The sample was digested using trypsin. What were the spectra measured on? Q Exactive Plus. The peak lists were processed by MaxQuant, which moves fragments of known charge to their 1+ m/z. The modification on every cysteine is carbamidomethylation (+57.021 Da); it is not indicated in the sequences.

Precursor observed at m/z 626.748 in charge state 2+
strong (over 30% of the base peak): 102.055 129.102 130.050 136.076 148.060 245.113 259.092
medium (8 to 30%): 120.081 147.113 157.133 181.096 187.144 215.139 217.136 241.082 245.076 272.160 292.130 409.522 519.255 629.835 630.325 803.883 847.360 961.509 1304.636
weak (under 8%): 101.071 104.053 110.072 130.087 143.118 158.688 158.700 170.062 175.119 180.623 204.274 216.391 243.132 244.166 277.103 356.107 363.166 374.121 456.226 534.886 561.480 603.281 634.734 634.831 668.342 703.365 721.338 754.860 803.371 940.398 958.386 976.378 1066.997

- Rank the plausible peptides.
  TLGMAEEDEEE (99%)

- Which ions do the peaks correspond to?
  102.06 imm(E) | 104.05 imm(M) | 130.05 y1-H2O | 148.06 y1 | 187.14 a2 | 215.14 b2 | 244.17 a3 | 259.09 y2-H2O | 272.16 b3 | 277.10 y2 | 356.11 internal EED-H2O | 374.12 internal EED | 456.23 b5-H2O | 603.28 b6 | 958.39 b9-H2O

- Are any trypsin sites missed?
  None.

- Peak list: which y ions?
  y1 and y2.

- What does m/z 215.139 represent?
  Peak m/z 215.139 -> b2: the first 2 residues (TL), charge 1+.

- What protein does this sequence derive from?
  Metaxin-1 (MTX1, Q13505), residues 456 to 466.